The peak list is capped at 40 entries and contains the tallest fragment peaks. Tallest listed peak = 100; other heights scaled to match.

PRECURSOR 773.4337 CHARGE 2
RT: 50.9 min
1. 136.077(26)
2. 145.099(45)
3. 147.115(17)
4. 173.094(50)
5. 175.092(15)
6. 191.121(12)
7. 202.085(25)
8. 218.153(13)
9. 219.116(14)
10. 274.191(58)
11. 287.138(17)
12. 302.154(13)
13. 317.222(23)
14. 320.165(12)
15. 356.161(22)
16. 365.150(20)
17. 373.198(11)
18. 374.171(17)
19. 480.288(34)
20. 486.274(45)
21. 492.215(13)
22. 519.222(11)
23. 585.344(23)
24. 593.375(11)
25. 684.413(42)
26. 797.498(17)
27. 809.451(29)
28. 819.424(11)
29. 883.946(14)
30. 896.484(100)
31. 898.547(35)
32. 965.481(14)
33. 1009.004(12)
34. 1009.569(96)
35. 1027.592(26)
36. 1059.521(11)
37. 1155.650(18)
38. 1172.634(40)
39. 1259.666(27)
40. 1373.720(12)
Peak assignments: 274.191 y2+ +VR, 486.274 y4+ +PD, 585.344 y5+ +V, 684.413 y6+ +V, 797.498 y7+ +I, 898.547 y8+ +T, 1027.592 y9+ +E, 1155.650 y10+ +Q, 219.116 b2+ +AF, 320.165 b3+ +T, 302.154 b3-H2O+, 191.121 a2+
Putative IDs: {"AFTAQETIVVPDVR": "very likely"}
Modified residues: none
Monoisotopic mass: 1544.8199 Da
Error: +21.3 ppm
Explained intensity: 30%
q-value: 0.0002
Protein's organism: Leuconostoc gelidum
Measured neutral mass: 1544.853 Da

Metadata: The protein sample was treated with trypsin for digestion. MS instrument: Q Exactive HF-X | fragmentation: HCD.